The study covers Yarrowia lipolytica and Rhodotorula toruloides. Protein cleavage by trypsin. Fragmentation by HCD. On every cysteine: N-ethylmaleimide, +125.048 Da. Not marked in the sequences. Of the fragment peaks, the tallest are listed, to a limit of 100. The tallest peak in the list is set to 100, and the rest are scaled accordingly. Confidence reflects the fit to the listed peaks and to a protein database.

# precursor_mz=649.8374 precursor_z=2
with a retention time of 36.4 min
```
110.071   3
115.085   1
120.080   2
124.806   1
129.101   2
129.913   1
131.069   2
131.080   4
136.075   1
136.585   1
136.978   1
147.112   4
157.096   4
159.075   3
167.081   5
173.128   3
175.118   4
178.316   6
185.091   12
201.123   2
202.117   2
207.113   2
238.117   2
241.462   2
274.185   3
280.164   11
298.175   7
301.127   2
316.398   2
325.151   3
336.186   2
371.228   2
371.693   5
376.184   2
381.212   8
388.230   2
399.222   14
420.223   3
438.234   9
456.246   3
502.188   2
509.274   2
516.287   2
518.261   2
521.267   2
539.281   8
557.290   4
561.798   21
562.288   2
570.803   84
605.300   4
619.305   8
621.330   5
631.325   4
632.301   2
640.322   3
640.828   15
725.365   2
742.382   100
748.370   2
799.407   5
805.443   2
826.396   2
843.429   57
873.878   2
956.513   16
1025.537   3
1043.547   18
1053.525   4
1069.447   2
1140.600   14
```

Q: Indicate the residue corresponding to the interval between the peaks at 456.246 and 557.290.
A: Taking the difference yields 101.044, in agreement with threonine (T), residue mass 101.048.

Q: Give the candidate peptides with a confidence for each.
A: {"GTPSLTPEQVNR": "99%"}

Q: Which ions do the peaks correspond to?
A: y_6 at 742.382, y_10^2 at 570.803, y_7 at 843.429, y_10-H2O^2 at 561.798, y_9 at 1043.547, y_8 at 956.513, precursor-H2O^2 at 640.828, internal TPSL at 399.222, y_10 at 1140.600, internal PS at 185.091, internal PSL-H2O at 280.164, b_5-H2O at 438.234, b_6-H2O at 539.281, internal PSL at 298.175, internal PS-H2O at 167.081, y_11^2 at 621.330, y_6^2 at 371.693, internal PS-CO at 157.096, y_1 at 175.118, b_6 at 557.290, a_2 at 131.080, b_4-H2O at 325.151, internal SL-CO at 173.128, b_2 at 159.075, y_9-H2O at 1025.537, b_5 at 456.246, y_4 at 516.287, y_10-NH3^2 at 562.288, y_6-NH3 at 725.365, y_7-NH3 at 826.396, b_3-H2O at 238.117, internal SL at 201.123, y_3 at 388.230